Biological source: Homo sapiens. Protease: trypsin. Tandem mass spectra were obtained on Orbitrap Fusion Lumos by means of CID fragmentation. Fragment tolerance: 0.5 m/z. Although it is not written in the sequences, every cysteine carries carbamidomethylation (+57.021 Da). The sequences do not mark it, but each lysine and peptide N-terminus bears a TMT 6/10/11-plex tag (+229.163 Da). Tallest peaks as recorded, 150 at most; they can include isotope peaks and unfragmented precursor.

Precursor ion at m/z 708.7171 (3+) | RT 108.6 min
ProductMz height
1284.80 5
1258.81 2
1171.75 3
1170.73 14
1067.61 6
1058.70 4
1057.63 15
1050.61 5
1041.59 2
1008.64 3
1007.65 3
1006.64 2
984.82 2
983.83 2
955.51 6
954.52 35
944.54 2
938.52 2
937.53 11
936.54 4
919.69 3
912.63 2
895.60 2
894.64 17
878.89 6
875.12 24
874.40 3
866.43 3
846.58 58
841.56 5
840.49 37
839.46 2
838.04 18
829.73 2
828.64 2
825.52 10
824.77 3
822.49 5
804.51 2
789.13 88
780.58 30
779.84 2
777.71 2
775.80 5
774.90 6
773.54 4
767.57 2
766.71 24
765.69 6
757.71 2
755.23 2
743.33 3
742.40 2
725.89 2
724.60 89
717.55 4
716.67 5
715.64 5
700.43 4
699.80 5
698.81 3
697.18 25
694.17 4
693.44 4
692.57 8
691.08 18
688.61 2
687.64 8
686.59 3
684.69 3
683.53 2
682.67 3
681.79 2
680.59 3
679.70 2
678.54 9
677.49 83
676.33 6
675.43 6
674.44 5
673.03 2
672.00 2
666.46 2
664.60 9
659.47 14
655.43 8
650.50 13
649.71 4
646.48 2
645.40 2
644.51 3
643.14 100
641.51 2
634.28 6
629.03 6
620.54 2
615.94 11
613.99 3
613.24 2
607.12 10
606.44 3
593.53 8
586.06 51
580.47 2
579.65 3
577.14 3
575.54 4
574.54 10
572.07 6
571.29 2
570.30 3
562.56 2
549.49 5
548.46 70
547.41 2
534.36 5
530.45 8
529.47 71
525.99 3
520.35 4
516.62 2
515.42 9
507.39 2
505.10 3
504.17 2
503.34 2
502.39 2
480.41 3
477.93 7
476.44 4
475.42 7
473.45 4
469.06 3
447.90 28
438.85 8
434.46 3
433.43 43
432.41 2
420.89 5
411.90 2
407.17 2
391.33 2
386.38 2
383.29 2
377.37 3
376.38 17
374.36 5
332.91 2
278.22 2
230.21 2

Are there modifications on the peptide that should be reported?
No modifications to list.

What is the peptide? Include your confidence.
HLIATEYLNYEDGK (99%)

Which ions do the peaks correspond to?
643.14 b9++, 724.60 b10++, 789.13 b11++, 677.49 y4, 529.47 b7++, 548.46 y3, 846.58 b12++, 586.06 b8++, 433.43 y2, 840.49 y5, 954.52 y6, 447.90 b6++, 766.71 y11++, 875.12 b13++, 894.64 b6, 376.38 y1, 1057.63 b7, 1170.73 b8, 659.47 y4-H2O, 615.94 y8++, 937.53 y6-NH3, 607.12 y8-H2O++, 678.54 y4 iso1, 664.60 b4, 593.53 b3, 955.51 y6 iso1, 1067.61 y7, 1284.80 b9, 549.49 y3 iso1, 534.36 y7++, 841.56 y5 iso1, 1058.70 b7 iso1, 936.54 y6-H2O, 480.41 b2, 377.37 y1 iso1, 434.46 y2 iso1, 1171.75 b8 iso1, 895.60 b6 iso1, 938.52 y6-NH3 iso1

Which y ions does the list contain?
y1, y2, y3, y4, y5, y6, y7, y8 and y11.

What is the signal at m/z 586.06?
Ion b8++ is the peak at m/z 586.06: the first 8 residues (HLIATEYL), charge 2+.

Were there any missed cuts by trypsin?
Zero.